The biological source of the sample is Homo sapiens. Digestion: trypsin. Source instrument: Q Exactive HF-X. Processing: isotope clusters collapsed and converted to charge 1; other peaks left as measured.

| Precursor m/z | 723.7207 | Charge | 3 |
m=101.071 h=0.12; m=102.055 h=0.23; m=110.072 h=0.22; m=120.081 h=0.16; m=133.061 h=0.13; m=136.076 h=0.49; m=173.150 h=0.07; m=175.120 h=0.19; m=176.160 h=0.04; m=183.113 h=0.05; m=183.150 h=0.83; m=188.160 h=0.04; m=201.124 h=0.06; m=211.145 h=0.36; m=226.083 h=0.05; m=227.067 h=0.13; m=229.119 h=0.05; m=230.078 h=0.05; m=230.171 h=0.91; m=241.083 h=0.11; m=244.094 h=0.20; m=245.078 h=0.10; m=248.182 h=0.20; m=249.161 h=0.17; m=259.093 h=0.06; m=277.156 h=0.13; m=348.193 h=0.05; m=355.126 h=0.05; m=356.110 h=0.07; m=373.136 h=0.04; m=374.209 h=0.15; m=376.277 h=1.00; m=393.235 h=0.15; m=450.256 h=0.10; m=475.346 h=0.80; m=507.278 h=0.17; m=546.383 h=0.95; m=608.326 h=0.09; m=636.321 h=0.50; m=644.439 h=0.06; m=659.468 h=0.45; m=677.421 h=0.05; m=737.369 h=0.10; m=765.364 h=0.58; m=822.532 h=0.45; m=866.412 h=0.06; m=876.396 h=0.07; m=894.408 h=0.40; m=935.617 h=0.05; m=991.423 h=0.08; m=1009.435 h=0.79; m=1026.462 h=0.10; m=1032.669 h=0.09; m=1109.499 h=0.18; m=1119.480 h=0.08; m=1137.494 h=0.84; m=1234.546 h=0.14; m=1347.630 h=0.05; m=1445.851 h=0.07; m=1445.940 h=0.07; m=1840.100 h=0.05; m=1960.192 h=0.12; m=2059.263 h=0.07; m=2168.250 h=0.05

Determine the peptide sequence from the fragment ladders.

A neutral mass of 2168.140 Da follows from the precursor at m/z 723.7207 with charge 3+.

Series: y; read from: C-terminus; start: water plus a proton (19.018):
y1 376.277: +357.259 = K(+229.16)
y2 475.346: +99.069 = V
y3 546.383: +71.037 = A
y4 659.468: +113.085 = L/I
y5 822.532: +163.064 = Y
y6 935.617: +113.085 = L/I
y7 1032.669: +97.052 = P
Between the last y ion and the whole peptide (MH+): 1136.48 = a stretch of undetermined residues

b ladder, starting at 1.007 for a proton, read from the N-terminus:
b1 393.235: +392.228 = Y with the terminal +229.16
b2 450.256: +57.021 = G
b3 507.278: +57.022 = G
b4 636.321: +129.043 = E
b5 765.364: +129.043 = E
b6 894.408: +129.044 = E
b7 1009.435: +115.027 = D
b8 1137.494: +128.059 = Q
b9 1234.546: +97.052 = P
b10 1347.630: +113.084 = L/I

So the match is [TMT6plex]-YGGEEEDQPIYLAVK[TMT6plex], and its mass works out to 2168.141 Da. The ladders do not distinguish L from I.

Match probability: 99%
Interpreted peaks:
y(1) +K[TMT6plex]	376.277
y(2) +V	475.346
y(3) +A	546.383
y(4) +L	659.468
y(5) +Y	822.532
y(6) +I	935.617
y(7) +P	1032.669
b(1) +[TMT6plex]-Y	393.235
b(2) +G	450.256
b(3) +G	507.278
b(4) +E	636.321
b(5) +E	765.364
b(6) +E	894.408
b(7) +D	1009.435
b(8) +Q	1137.494
b(9) +P	1234.546
b(10) +I	1347.630
b(6)-H2O	876.396
b(7)-H2O	991.423
b(8)-H2O	1119.480
a(4)	608.326
a(5)	737.369
a(6)	866.412
a(8)	1109.499
internal PI-CO	183.150
internal PI	211.145
internal ED-H2O	227.067
internal EE-H2O	241.083
internal DQ	244.094
internal ED	245.078
internal IY-CO	249.161
internal EE	259.093
internal IY	277.156
internal YLA	348.193
internal EDQ-H2O	355.126
internal EDQ	373.136
internal PIY	374.209
imm(Q)	101.071
imm(E)	102.055
imm(Y)	136.076
whole tag	230.171